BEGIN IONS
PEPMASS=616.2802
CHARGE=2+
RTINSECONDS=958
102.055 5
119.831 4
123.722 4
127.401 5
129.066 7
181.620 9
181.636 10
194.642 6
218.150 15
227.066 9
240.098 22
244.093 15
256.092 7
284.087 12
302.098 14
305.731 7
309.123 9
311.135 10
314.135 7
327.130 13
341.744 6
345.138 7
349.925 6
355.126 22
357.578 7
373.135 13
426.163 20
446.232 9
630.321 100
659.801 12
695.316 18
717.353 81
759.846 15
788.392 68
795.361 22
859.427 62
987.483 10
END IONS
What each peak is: 446.232 is y4 | 630.321 is y6 +PS | 717.353 is y7 +S | 788.392 is y8 +A | 859.427 is y9 +A | 987.483 is y11 +GA | 302.098 is b3 +EDG | 373.135 is b4 +A | 227.066 is b2-H2O | 284.087 is b3-H2O | 355.126 is b4-H2O | 426.163 is b5-H2O | 102.055 is a1 | 345.138 is a4 | 129.066 is int GA | 244.093 is int DGA
Best hit: EDGAAASPSPSSR - 0.99
Calculated mass: 1230.5477 Da | Cleavages seen: 7 of 12 | Precursor neutral mass: 1230.546 Da

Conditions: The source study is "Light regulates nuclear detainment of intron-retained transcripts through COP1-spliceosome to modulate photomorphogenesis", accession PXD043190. Sample origin: Arabidopsis thaliana. Sample conditions: genotype: DCS2 overexpression (YFP tag); treatment: immunoprecipitation bait DCS2 (YFP tag). Enzyme used for proteolysis: trypsin. MS2 spectra: HCD, acquired on Orbitrap Fusion.